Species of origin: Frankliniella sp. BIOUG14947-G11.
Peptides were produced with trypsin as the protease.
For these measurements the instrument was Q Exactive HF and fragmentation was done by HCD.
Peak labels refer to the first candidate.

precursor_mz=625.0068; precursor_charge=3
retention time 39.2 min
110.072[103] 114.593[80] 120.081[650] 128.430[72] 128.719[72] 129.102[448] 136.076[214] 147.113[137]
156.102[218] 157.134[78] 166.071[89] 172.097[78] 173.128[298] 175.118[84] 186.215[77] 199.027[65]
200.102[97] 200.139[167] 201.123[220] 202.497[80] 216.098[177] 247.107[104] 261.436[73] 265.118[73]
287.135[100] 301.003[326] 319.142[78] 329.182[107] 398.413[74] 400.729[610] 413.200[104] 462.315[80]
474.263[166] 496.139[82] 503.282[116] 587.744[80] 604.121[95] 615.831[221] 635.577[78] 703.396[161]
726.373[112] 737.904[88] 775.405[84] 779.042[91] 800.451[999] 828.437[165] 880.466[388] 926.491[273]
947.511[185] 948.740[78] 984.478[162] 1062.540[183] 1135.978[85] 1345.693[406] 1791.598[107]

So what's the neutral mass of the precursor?
1871.999 Da [(m/z − 1.00728) × 3].

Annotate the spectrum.
y1 (147.113) | y4 (503.282) | y5 (703.396) | y6 (800.451) | y6^2 (400.729) | y7 (947.511) | y7^2 (474.263) | y8 (1062.540) | y11 (1345.693) | y15^2 (880.466) | b2 (201.123) | b3 (329.182) | b9 (926.491) | y1-18 (129.102) | y14-17^2 (828.437) | a2 (173.128) | internal QA (200.102) | internal AK (200.139) | internal SQ (216.098) | internal SQA (287.135) | internal PK(+72.02)D (413.200) | imm(F) (120.081)

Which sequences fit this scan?
ISQAKPSVDFPK(+72.02)DQLK
Estimated probability: 0.90

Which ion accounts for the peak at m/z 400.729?
The ion observed at m/z 400.729 is y6^2. It represents the last 6 residues (PKDQLK), charge 2+.

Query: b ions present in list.
b2, b3 and b9.

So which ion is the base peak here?
At m/z 800.451: y6, corresponding to the last 6 residues (PKDQLK), charge 1+.